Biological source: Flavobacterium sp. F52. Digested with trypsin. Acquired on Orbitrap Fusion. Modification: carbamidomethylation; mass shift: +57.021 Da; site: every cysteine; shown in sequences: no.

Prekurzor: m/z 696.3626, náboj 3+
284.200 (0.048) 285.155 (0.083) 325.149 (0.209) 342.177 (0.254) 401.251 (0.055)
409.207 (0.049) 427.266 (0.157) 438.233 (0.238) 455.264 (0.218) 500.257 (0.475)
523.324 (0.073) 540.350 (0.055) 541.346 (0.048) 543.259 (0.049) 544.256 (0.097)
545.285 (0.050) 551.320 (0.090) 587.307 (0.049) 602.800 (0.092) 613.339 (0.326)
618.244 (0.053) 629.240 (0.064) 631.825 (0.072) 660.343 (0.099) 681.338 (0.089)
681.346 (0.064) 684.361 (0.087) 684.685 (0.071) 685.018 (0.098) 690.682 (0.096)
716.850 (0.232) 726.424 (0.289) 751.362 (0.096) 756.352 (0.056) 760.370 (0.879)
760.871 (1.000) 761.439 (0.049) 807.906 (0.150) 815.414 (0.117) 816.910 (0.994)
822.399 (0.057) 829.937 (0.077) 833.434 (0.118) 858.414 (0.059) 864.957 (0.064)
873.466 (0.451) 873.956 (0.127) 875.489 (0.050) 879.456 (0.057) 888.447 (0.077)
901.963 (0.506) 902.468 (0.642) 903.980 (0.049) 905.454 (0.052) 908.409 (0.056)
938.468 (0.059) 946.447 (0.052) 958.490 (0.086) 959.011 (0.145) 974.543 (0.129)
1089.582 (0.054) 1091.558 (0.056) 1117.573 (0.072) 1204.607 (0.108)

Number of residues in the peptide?
Peptide length = 19 residues.

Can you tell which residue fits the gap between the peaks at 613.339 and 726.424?
Observed difference: 113.085. Matching residue: leucine or isoleucine (L/I). Residue mass: 113.084.

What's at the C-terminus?
Arginine (R)

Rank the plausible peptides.
GNLGIISDIDDTFLISHTR [0.99]

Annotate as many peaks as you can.
500.257 y4 | 613.339 y5 | 726.424 y6 | 974.543 y8 | 1089.582 y9 | 545.285 y9(2+) | 1204.607 y10 | 602.800 y10(2+) | 716.850 y12(2+) | 760.370 y13(2+) | 816.910 y14(2+) | 873.466 y15(2+) | 901.963 y16(2+) | 285.155 b3 | 342.177 b4 | 455.264 b5 | 751.362 y13-H2O(2+) | 807.906 y14-H2O(2+) | 325.149 b4-NH3 | 438.233 b5-NH3 | 551.320 b6-NH3 | 427.266 a5 | 690.682 p-NH3(3+) | 760.871 y13(2+) isotope | 902.468 y16(2+) isotope

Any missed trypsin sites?
Missed cleavages: none.